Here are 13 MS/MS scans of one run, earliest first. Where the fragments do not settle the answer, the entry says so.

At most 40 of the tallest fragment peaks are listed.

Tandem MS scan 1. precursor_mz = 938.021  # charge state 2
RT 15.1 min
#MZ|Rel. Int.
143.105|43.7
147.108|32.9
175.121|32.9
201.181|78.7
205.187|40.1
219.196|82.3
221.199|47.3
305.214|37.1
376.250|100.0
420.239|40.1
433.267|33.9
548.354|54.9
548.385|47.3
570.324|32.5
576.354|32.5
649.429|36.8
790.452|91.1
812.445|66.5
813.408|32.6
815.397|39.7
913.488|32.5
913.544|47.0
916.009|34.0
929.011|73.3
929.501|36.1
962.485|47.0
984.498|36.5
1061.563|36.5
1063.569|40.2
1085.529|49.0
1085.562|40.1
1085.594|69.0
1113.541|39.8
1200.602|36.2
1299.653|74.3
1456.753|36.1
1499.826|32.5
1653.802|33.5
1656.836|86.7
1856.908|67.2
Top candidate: (+304.21)-ATVVDGDELTPK(+304.21) + a sodium ion in place of a proton (+21.982 Da) (site open), 0.90
Observed mass: 1874.027 Da
Ion assignments:
b1: 376.250
b5: 790.452
y9: 1299.653
p-H2O(2+): 929.011
y7: 1085.562
b8: 1113.541
intact tag: 305.214
y3: 649.429
b7: 984.498
y8: 1200.602
p-NH3(2+): 929.501

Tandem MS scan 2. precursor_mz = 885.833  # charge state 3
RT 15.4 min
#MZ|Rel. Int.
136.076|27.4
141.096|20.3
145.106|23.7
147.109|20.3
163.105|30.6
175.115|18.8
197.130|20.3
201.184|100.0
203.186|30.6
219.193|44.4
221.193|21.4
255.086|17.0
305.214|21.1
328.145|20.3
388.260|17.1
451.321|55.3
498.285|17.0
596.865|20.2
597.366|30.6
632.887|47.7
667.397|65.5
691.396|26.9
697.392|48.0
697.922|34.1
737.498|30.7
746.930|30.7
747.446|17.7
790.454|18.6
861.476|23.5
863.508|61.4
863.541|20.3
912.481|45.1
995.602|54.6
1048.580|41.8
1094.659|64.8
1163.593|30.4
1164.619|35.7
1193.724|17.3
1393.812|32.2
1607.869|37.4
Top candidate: (+304.21)-K(+304.21)EEVVAEVN(+0.98)GGAPVTDK(+304.21), 0.90
Theoretical neutral mass: 2654.4895 Da | Intensity explained: 38% | Observed mass: 2654.477 Da
Ion assignments:
y3: 667.397
b4: 1094.659
y5: 863.508
y1: 451.321
b3: 995.602
b6(2+): 632.887
y8: 1048.580
b7: 1393.812
b5(2+): 597.366
b11(2+): 861.476
intact tag: 305.214
b5: 1193.724

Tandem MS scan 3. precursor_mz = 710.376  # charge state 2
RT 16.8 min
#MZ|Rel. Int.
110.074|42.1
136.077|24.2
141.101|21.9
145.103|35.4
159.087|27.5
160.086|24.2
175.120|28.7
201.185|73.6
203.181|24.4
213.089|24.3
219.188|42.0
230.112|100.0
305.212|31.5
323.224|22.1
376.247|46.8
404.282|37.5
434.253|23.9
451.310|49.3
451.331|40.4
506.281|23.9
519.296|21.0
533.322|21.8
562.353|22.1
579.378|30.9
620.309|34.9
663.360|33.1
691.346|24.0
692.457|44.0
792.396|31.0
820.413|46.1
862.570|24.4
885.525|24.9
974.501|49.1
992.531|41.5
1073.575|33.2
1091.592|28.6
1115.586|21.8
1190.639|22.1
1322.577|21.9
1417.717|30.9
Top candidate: (+304.21)-VDGSEVTVVPN, 0.99
Theoretical neutral mass: 1418.7560 Da | Intensity explained: 32% | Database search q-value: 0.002 | Observed mass: 1418.737 Da
Ion assignments:
y2: 230.112
b7-H2O: 974.501
b7: 992.531
b1: 404.282
b8-H2O: 1073.575
b4: 663.360
intact tag: 305.212
b5: 792.396
b8: 1091.592
y2-NH3: 213.089
b9: 1190.639

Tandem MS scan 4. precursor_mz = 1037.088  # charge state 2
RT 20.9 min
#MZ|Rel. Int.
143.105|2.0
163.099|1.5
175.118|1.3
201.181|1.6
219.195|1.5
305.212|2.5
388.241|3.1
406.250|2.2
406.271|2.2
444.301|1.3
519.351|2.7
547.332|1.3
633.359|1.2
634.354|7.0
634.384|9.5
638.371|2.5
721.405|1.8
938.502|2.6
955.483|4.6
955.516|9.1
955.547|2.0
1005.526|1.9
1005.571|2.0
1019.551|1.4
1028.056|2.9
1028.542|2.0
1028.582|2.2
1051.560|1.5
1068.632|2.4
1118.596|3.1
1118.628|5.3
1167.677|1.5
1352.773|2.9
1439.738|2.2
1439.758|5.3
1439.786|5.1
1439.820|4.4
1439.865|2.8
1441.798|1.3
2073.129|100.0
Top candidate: (+304.21)-TLN(+0.98)SGQVIPGYGHGVLR, 0.90
Theoretical neutral mass: 2072.1321 Da | Intensity explained: 27% | Observed mass: 2072.161 Da
Ion assignments:
b3: 634.384
y9: 955.516
b8: 1118.628
y14: 1439.786
y13: 1352.773
p-H2O(2+): 1028.056
b2: 519.351
y9-NH3: 938.502
y6: 638.371
intact tag: 305.212
b1: 406.271
b7: 1005.571
p-NH3(2+): 1028.542
b4: 721.405
y11: 1167.677
y10-NH3: 1051.560
y1: 175.118
y4: 444.301

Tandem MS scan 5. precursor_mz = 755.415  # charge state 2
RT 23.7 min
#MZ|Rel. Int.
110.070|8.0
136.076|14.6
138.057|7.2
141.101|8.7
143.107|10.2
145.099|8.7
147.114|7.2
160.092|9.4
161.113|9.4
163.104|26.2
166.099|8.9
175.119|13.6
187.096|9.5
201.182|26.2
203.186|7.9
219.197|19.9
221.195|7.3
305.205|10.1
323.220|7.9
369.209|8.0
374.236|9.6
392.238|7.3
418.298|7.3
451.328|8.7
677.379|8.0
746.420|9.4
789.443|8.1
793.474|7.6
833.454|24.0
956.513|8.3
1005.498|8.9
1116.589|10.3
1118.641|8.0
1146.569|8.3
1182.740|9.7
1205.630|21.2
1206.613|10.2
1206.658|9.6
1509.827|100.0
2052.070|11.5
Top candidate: (+304.21)-SIGN(+0.98)GVQFLNR, 0.80
Observed mass: 1508.815 Da
Ion assignments:
b6: 833.454
y1: 175.119
p-H2O(2+): 746.420
y9: 1005.498
b4: 677.379
b1: 392.238

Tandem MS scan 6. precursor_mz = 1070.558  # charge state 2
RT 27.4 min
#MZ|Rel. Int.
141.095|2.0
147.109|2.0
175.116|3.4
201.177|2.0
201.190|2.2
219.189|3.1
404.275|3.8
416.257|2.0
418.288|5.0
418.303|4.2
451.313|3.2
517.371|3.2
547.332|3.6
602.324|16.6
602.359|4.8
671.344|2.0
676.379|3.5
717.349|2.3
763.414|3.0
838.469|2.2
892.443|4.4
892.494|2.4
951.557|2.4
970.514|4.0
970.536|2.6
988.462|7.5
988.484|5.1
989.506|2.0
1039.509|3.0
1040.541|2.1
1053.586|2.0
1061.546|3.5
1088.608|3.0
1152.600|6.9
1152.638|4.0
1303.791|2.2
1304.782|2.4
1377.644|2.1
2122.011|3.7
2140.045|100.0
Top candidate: (+304.21)-IEESEFLPSSN(+0.98)GELQR, 0.90
Theoretical neutral mass: 2139.0638 Da | Intensity explained: 69% | Observed mass: 2139.101 Da
Ion assignments:
p: 2140.045
y5: 602.324
y9: 988.462
b7: 1152.600
b5: 892.443
b1: 418.303
b2: 547.332
b3: 676.379
p-H2O(2+): 1061.546
y1: 175.116
b6: 1039.509
b4: 763.414
y6: 717.349
y12: 1377.644
y3: 416.257

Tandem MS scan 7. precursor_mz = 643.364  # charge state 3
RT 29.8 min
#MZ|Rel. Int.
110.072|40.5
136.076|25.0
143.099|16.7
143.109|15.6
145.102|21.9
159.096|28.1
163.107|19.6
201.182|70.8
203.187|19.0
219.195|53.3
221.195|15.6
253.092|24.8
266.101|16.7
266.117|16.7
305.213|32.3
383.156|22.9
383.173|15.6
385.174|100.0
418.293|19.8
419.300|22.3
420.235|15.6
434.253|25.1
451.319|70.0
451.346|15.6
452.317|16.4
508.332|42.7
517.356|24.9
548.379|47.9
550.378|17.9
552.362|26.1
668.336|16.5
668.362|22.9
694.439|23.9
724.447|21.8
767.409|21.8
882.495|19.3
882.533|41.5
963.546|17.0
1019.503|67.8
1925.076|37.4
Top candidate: (+304.21)-EFSVHDLVWGK(+304.21) via the M+3 peak, 0.99
Theoretical neutral mass: 1924.0668 Da | Intensity explained: 27% | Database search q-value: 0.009 | Observed mass: 1927.070 Da (M+3 peak)
Ion assignments:
y1: 451.319
b6: 1019.503
y2: 508.332
Imm-H: 110.072
intact tag: 305.213
b1: 434.253
b3: 668.362
b4: 767.409

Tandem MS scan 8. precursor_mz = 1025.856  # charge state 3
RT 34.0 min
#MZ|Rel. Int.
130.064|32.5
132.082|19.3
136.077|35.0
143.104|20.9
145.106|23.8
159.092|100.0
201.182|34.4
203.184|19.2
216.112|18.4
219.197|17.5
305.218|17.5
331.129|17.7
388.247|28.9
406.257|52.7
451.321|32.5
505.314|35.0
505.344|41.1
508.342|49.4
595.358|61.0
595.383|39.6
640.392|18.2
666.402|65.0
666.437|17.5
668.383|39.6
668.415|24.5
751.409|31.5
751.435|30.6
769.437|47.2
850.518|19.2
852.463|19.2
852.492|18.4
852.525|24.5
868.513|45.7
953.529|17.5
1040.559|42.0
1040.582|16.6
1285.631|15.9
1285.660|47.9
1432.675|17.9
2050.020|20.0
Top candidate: unassigned
Observed mass: 3074.546 Da

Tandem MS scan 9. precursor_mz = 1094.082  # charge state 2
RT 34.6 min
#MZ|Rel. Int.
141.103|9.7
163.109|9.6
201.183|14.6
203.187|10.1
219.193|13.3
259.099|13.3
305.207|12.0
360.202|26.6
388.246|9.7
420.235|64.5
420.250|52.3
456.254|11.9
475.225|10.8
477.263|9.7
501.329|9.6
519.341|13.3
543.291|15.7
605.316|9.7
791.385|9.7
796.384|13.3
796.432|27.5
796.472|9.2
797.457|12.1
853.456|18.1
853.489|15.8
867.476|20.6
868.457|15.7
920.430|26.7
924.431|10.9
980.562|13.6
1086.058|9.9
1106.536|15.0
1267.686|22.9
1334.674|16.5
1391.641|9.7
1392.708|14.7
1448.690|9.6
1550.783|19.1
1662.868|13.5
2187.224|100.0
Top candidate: (+304.21)-TLYGNPPIFIYEN(+0.98)GQR, 0.80
Observed mass: 2186.149 Da
Ion assignments:
y3: 360.202
b5: 853.456
y11: 1334.674
b2: 519.341
y4: 475.225
b2-H2O: 501.329
y12: 1448.690

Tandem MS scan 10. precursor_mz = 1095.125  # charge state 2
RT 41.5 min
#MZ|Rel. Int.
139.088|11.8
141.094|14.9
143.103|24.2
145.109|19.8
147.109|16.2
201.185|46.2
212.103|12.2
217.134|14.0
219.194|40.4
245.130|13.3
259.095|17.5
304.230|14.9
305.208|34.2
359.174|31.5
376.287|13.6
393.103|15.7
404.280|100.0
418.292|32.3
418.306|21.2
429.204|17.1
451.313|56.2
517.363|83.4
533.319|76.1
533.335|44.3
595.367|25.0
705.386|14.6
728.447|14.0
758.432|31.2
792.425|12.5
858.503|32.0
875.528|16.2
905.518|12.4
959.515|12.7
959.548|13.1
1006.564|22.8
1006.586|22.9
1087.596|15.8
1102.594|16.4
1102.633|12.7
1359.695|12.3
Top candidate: (+304.21)-LTADSLLEQVYVTK(+304.21) via the M+1 peak, 0.30; else (+304.21)-LTADSLLEQ(+0.98)VYVTK(+304.21), 0.05; else (+304.21)-LDLGLALTSYISADK(+304.21) via the M+1 peak, 0.05
Observed mass: 2188.235 Da (M+1 peak)
Ion assignments (best match):
y1: 451.313
b1: 418.292
b5: 792.425
b6: 905.518

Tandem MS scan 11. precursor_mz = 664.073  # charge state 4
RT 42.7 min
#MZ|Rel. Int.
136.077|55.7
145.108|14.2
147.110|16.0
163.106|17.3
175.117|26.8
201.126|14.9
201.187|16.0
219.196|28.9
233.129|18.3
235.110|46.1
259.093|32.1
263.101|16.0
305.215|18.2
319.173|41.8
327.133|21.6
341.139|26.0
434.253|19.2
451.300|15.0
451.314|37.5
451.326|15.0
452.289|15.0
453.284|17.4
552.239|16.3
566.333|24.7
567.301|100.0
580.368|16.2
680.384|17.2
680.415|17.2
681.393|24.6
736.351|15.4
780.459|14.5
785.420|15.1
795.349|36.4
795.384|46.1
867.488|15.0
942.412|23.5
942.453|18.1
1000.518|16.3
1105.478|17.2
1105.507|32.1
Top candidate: (+304.21)-FN(+0.98)IVSPGADQTIYFPYTDGSR, 0.75
Observed mass: 2652.263 Da
Ion assignments:
b2: 567.301
Imm-Y: 136.077
y3: 319.173
y7: 795.349
y9: 1105.507
y1: 175.117
y6-NH3(2+): 341.139
y8: 942.412
b3: 680.384
b1: 452.289

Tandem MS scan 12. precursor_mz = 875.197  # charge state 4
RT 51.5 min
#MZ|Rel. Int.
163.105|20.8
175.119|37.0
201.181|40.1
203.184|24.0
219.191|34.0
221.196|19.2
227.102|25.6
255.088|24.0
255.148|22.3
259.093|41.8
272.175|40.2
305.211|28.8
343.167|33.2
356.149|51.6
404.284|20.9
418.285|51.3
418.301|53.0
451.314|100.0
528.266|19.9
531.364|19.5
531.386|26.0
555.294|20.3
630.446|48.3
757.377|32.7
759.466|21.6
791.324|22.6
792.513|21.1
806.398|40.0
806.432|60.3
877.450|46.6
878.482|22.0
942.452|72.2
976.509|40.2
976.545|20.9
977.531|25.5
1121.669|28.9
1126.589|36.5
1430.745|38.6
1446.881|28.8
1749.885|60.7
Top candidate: TDSRPSIANLAGENSVIDNLPEEVVANSYGLPR, 0.90
Theoretical neutral mass: 3496.7434 Da | Intensity explained: 26% | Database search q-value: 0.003 | Observed mass: 3496.759 Da
Ion assignments:
b9: 942.452
y8: 877.450
y9: 976.509
y2: 272.175
y13: 1430.745
y1: 175.119
b11: 1126.589
b7: 757.377
y2-NH3: 255.148

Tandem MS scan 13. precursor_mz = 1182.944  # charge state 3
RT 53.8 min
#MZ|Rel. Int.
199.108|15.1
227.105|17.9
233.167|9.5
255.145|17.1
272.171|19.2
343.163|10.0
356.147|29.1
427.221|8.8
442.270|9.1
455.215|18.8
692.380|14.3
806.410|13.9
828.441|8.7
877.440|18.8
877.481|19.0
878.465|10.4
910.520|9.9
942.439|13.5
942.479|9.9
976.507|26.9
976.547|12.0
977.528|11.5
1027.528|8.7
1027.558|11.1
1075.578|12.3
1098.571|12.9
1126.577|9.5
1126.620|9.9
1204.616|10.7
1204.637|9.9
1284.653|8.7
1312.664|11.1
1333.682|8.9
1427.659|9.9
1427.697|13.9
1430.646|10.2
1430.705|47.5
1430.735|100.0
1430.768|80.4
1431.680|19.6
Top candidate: (+304.21)-RPSIANLAGENSFIDNLPEEVVANSYGLPR, 0.90
Theoretical neutral mass: 3545.8421 Da | Intensity explained: 39% | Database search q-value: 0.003 | Observed mass: 3545.810 Da
Ion assignments:
y13: 1430.735
y9: 976.507
y2: 272.171
internal PEEV: 455.215
y8: 877.440
y2-NH3: 255.145
y6: 692.380
y7: 806.410
b18-H2O(2+): 1098.571
y10: 1075.578
y11: 1204.637
y4: 442.270
y12: 1333.682

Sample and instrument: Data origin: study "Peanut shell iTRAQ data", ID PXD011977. Taxon: Arachis hypogaea. Conditions of this sample: run type: fraction series; material: shell; extract: high-pH reversed-phase peptide fraction; itraq channels: mixed treatment conditions. The protein sample was treated with trypsin for digestion. For these measurements the instrument was TripleTOF 5600.